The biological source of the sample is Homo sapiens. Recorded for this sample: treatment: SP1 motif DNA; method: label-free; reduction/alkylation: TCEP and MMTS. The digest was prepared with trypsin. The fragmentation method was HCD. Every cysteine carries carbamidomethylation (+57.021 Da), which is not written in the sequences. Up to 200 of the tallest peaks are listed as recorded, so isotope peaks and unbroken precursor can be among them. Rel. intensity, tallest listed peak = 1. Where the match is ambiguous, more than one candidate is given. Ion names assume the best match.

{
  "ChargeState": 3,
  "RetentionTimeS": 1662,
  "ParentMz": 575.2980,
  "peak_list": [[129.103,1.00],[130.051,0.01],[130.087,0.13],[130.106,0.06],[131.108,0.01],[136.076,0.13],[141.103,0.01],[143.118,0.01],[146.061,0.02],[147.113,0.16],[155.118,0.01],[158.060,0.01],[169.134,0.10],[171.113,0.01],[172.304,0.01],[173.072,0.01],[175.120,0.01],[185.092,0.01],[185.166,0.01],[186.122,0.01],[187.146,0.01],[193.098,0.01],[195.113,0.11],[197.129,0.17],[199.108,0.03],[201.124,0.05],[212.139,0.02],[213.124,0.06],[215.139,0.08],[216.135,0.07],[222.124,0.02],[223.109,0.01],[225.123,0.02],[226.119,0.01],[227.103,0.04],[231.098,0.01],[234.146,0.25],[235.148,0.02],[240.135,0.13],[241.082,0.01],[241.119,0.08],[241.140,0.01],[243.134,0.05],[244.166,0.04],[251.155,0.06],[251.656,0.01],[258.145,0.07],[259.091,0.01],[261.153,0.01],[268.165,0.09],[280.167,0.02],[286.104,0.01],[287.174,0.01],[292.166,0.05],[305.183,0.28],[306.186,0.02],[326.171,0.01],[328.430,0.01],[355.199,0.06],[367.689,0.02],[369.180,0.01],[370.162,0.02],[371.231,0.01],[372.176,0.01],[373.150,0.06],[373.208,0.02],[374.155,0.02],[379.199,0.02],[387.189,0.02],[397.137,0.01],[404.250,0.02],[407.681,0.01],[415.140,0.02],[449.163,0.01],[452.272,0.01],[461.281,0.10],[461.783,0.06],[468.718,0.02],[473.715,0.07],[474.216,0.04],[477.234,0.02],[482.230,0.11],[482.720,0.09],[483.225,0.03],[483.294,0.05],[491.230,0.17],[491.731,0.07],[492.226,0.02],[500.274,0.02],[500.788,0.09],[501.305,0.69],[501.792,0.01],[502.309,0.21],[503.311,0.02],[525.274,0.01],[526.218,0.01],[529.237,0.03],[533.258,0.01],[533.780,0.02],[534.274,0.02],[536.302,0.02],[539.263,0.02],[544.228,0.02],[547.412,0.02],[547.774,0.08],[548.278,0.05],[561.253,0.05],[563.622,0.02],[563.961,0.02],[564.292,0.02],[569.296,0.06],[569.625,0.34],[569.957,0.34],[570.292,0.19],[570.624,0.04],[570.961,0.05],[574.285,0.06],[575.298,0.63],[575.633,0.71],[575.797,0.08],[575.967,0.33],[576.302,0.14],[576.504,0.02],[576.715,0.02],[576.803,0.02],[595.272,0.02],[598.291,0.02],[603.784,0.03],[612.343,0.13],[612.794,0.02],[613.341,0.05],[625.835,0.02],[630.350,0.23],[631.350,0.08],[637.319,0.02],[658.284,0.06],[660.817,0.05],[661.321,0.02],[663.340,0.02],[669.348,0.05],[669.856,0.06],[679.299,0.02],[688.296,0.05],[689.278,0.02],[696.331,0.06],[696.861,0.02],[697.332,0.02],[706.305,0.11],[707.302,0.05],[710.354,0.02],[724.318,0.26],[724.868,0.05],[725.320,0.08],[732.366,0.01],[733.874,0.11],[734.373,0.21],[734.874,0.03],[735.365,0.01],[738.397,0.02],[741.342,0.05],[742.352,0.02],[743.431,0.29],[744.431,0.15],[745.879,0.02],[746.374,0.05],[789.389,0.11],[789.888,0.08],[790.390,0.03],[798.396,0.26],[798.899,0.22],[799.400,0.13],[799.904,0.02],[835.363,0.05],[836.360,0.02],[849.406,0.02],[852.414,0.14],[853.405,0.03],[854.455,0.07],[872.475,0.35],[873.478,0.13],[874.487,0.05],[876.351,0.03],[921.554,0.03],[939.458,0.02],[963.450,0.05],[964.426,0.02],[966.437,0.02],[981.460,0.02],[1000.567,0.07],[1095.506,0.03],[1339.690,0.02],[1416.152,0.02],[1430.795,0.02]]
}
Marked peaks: y1 = 147.11, y2 = 234.15, y3 = 305.18, y4 = 404.25, y5 = 501.31, y5++ = 251.16, y6 = 630.35, y7 = 743.43, y8 = 872.48, y9 = 1000.57, y9++ = 500.79, y11++ = 625.84, y12++ = 669.35, y13++ = 733.87, y14++ = 798.40, b2 = 258.15, b3 = 387.19, b5 = 561.25, b6 = 724.32, b7 = 852.41, b8 = 981.46, b8++ = 491.23, b9++ = 547.77, b11++ = 660.82, b12++ = 710.35, b13++ = 745.88, b14++ = 789.39, y1-H2O = 129.10, y1-NH3 = 130.09, y2-H2O = 216.14, y3-H2O = 287.17, y5-H2O = 483.29, y6-H2O = 612.34, y8-H2O = 854.46, y13-H2O++ = 724.87, b2-H2O = 240.14, b2-NH3 = 241.12, b3-H2O = 369.18, b3-NH3 = 370.16, b3-H2O++ = 185.09, b5-NH3 = 544.23, b6-H2O = 706.31, b8-H2O = 963.45, b8-NH3 = 964.43, b8-H2O++ = 482.23, b8-NH3++ = 482.72, b9-NH3++ = 539.26, b10-NH3++ = 603.78, a5 = 533.26, prec-H2O+++ = 569.30, prec-NH3+++ = 569.63, prec+++ = 575.30, internal VA-CO = 143.12, internal PV-CO = 169.13, internal VA = 171.11, internal PV = 197.13, internal EP-CO = 199.11, internal EI-CO = 215.14, internal EI-H2O = 225.12, internal EP = 227.10, internal EE-CO = 231.10, internal EE-H2O = 241.08, internal EI = 243.13, internal EE = 259.09, internal PVA = 268.17, internal YK = 292.17, internal EPV = 326.17, internal PVAS = 355.20, internal KEI = 371.23, internal EIE = 372.18, internal SYK = 379.20, internal KEIE = 500.27, Imm-Y = 136.08, y1-H2O iso1 = 130.11, y1-H2O iso2 = 131.11, y2 iso1 = 235.15, b2-H2O iso1 = 241.14, y5++ iso1 = 251.66, y3 iso1 = 306.19, b8-NH3++ iso1 = 483.23, b8++ iso1 = 491.73, y5 iso1 = 502.31, y5 iso2 = 503.31, b9++ iso1 = 548.28, prec-NH3+++ iso1 = 569.96, prec-NH3+++ iso2 = 570.29, prec-NH3+++ iso3 = 570.62, prec+++ iso1 = 575.63, prec+++ iso2 = 575.97, prec+++ iso3 = 576.30, y6-H2O iso1 = 613.34, y6 iso1 = 631.35, b11++ iso1 = 661.32, y12++ iso1 = 669.86, b6 iso1 = 725.32, y7 iso1 = 744.43, b14++ iso1 = 789.89, b14++ iso2 = 790.39, y14++ iso1 = 798.90, y14++ iso2 = 799.40, y14++ iso3 = 799.90, y8 iso1 = 873.48, y8 iso2 = 874.49
What it could be:
  KEESSYKEIEPVASK (99%)
Calculated monoisotopic mass: 1722.8676 Da
Mass error: +2.7 ppm
Share of listed intensity explained: 82%
From protein: Replication factor C subunit 1 (RFC1, P35251)
Location: 325-339
Measured neutral mass: 1722.872 Da